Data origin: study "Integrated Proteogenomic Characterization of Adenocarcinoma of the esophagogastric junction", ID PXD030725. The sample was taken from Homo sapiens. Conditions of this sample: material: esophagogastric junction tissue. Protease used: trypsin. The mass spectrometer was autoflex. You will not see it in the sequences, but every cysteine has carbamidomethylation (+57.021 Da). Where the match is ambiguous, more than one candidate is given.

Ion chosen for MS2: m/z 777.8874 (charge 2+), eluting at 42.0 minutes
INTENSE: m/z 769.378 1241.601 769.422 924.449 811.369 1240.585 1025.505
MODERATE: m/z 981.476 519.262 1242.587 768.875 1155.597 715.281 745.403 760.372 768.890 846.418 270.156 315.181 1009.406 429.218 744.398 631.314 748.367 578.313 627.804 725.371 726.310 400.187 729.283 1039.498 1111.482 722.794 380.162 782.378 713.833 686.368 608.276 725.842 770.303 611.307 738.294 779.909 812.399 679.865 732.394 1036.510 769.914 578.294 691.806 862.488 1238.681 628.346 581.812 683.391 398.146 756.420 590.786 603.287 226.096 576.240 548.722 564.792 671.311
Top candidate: KWNTTLYEGTWR
Assignment confidence: firm
Modified residues: none
Calculated monoisotopic mass: 1553.7627 Da
Matched intensity: 30%
Bond coverage: 7 of 11
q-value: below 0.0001
From protein: Calpain-1 catalytic subunit (CAPN1, P07384)
Taxon: Homo sapiens
Measured neutral mass: 1553.760 Da
Order not fixed by the main ion series: Y7-E8, G9-R12
Identified fragments:
519.262 → y4
811.369 → y6
924.449 → y7
1025.505 → y8
1240.585 → y10
713.833 → y11++
315.181 → b2
429.218 → b3
631.314 → b5
744.398 → b6
1036.510 → b8
768.890 → precursor-H2O++
769.378 → precursor-NH3++